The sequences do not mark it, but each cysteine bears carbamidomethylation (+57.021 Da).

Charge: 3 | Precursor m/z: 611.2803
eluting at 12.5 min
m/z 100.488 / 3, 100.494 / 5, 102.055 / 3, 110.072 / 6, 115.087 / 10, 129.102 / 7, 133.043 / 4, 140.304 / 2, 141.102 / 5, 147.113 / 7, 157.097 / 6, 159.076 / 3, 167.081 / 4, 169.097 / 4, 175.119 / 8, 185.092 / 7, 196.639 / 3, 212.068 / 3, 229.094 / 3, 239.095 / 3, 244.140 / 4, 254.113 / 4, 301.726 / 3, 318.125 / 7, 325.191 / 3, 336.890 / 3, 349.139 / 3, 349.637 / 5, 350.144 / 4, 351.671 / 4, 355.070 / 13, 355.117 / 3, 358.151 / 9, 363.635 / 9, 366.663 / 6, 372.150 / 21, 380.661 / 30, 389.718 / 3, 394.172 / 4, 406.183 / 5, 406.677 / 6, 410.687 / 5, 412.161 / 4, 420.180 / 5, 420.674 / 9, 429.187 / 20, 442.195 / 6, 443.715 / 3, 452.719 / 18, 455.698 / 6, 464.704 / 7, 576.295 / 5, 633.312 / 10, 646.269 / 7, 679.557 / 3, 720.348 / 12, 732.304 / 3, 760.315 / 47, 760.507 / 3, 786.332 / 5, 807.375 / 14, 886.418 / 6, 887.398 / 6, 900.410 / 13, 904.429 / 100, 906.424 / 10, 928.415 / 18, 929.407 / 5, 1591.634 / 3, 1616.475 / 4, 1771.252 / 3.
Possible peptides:
* SRQCNNPAPSSGGIACR (99%)
Elemental formula: C70H118N28O26S2; Error: -1.2 ppm; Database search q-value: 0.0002; Protein match: Complement component C8 beta chain (c8b, A0A1S3R506); Order not fixed by the main ion series: S1-R2, Q3-N5, G13-I14, A15-C16
Assignments:
m/z 133.043: imm. C(cam)
m/z 141.102: internal PA-28
m/z 157.097: internal PS-28
m/z 167.081: internal PS-18
m/z 169.097: internal PA
m/z 175.119: y1
m/z 185.092: internal PS
m/z 229.094: internal NN
m/z 244.140: b2
m/z 318.125: y2-17
m/z 351.671: y7-18^2+
m/z 372.150: b6-17^2+
m/z 380.661: b6^2+
m/z 406.183: y3
m/z 420.180: b7-18^2+
m/z 420.674: b7-17^2+
m/z 429.187: b7^2+
m/z 443.715: y9-18^2+
m/z 452.719: y9^2+
m/z 455.698: b8-18^2+
m/z 464.704: b8^2+
m/z 576.295: y5
m/z 633.312: y6
m/z 646.269: b5
m/z 720.348: y7
m/z 760.315: b6
m/z 786.332: y15-17^2+
m/z 807.375: y8
m/z 886.418: y9-18
m/z 887.398: y9-17
m/z 900.410: a8
m/z 904.429: y9
m/z 928.415: b8

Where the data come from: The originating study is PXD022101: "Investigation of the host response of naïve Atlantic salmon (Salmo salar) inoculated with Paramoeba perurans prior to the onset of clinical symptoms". Derived from Salmo salar. The sample: material: blood serum. The protease here was trypsin. Recorded with HCD fragmentation (instrument: Q Exactive).